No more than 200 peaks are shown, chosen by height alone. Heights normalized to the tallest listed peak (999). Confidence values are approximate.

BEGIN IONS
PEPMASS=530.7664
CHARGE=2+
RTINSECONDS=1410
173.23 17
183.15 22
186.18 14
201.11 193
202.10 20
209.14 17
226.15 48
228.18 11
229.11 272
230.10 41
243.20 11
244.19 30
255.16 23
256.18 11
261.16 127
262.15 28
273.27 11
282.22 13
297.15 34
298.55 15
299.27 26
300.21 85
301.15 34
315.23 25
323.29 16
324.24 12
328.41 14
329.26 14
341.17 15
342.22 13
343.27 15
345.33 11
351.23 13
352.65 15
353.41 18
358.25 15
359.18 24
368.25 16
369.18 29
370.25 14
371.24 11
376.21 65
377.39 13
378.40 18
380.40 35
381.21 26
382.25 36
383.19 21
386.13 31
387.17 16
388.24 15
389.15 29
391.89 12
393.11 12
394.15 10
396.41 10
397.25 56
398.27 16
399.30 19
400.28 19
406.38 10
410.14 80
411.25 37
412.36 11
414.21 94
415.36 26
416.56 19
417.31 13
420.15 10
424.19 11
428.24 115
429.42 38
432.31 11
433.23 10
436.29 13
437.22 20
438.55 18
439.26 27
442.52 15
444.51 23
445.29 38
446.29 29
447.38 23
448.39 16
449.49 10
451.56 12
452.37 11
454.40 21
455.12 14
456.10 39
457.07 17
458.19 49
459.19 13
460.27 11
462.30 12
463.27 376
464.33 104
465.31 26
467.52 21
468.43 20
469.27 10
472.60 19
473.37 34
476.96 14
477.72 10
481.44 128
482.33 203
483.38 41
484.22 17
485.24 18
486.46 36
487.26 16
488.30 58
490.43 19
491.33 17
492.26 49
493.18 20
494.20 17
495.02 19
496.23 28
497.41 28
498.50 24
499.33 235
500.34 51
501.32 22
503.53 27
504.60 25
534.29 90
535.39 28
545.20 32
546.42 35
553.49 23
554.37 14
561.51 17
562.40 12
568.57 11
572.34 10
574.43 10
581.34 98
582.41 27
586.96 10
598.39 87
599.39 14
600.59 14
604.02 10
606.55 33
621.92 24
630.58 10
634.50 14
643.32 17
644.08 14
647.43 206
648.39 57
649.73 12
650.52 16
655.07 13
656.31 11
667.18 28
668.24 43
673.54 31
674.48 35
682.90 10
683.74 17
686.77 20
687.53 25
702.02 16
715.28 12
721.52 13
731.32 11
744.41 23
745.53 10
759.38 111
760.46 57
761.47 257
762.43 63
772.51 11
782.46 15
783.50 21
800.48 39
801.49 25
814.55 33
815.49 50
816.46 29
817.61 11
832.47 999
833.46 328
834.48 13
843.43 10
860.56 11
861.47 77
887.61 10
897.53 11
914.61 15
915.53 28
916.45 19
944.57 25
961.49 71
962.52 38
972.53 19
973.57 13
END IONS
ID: VEANIASDNK
P(correct): 99%
Other possibilities: none close
Modifications: none | Elemental formula: C43H73N13O18 | From protein: D-ribose-binding protein mutant (mhp145, Q601Q6) | Order not fixed by the main ion series: N9-K10
Annotation:
  201.11 a2
  229.11 b2
  244.19 y2-NH3
  261.16 y2
  300.21 b3
  359.18 y3-NH3
  376.21 y3
  377.39 y3 M+1
  397.25 b4-NH3
  398.27 b4-NH3 M+1
  414.21 b4
  415.36 b4 M+1
  445.29 y4-H2O
  463.27 y4
  464.33 y4 M+1
  481.44 y9++
  499.33 a5
  534.29 y5
  535.39 y5 M+1
  581.34 b6-NH3
  582.41 b6-NH3 M+1
  598.39 b6
  599.39 b6 M+1
  647.43 y6
  648.39 y6 M+1
  744.41 y7-NH3
  745.53 y7-NH3 M+1
  761.47 y7
  762.43 y7 M+1
  800.48 b8
  801.49 b8 M+1
  832.47 y8
  833.46 y8 M+1
  961.49 y9
  962.52 y9 M+1

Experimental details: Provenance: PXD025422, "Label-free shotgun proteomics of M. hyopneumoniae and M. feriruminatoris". The study covers Mesomycoplasma hyopneumoniae 232 and Mycoplasma feriruminatoris. The sample: strain: 232; material: cells; medium: Hayflick medium without glucose with 0.5% sodium pyruvate; time: 48 h growth. The digesting enzyme was trypsin. For these measurements the instrument was LTQ Orbitrap Velos and fragmentation was done by CID. The fragment scans are low resolution (about ±0.5 m/z).